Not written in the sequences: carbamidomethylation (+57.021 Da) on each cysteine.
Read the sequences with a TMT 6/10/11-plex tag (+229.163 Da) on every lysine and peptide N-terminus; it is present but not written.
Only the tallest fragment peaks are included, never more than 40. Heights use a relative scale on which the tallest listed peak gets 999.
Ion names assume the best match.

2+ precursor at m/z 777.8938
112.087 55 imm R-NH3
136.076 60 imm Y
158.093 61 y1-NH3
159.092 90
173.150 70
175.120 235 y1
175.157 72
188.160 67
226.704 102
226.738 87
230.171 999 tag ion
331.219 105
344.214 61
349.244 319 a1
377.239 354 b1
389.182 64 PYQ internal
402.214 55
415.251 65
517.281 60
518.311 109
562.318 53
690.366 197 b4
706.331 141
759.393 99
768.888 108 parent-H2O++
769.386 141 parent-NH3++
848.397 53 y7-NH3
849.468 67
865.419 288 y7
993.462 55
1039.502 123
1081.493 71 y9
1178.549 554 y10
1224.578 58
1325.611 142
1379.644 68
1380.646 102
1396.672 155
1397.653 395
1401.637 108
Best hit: FPSEPYQSQSR (confidence 90%)
PTMs: only the fixed ones
Molecular formula: C66[13C]4H104N17[15N]O22
Monoisotopic mass: 1553.7677 Da
Precursor error: +3.4 ppm
Share of listed intensity explained: 59%
Bond coverage: 4 of 10
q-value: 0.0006
Precursor neutral mass: 1553.773 Da
Order taken from the database: S3-E4, P5-S10

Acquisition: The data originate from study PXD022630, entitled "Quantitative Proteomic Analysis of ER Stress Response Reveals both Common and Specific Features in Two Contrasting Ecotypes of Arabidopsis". Organism of origin: Arabidopsis thaliana. Conditions of this sample: material: whole seedlings. The proteins had been digested by trypsin. The mass spectrometer used was Q Exactive, with HCD as the fragmentation method.